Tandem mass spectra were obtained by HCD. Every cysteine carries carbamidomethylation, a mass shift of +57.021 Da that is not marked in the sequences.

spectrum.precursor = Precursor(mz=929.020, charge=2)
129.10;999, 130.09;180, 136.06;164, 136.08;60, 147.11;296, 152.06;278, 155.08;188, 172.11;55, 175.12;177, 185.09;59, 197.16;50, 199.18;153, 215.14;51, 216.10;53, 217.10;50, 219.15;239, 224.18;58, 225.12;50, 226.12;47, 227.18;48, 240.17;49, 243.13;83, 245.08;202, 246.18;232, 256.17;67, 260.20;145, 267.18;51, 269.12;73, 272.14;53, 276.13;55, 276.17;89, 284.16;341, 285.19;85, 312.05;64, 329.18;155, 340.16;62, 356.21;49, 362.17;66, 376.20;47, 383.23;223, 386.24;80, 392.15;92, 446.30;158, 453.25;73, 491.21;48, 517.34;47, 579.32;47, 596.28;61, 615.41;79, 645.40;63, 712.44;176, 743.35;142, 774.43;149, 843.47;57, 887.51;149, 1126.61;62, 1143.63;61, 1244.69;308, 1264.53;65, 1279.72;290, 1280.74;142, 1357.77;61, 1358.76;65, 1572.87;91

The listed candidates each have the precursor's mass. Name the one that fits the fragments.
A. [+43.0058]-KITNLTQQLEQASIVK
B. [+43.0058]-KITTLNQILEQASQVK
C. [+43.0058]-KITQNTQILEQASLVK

A

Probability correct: 90%
What each peak is:
| m/z | ion |
|---|---|
| 129.10 | y_1-H2O+ |
| 130.09 | y_1-NH3+ |
| 147.11 | y_1+ |
| 172.11 | b_1+ |
| 246.18 | y_2+ |
| 267.18 | b_2-H2O+ |
| 285.19 | b_2+ |
| 329.18 | internal-ITN |
| 386.24 | b_3+ |
| 446.30 | y_4+ |
| 517.34 | y_5+ |
| 645.40 | y_6+ |
| 774.43 | y_7+ |
| 843.47 | y_15++ |
| 887.51 | y_8+ |
| 1126.61 | y_10-NH3+ |
| 1143.63 | y_10+ |
| 1244.69 | y_11+ |
| 1357.77 | y_12+ |
| 1358.76 | y_12+ M+1 |
| 1572.87 | y_14+ |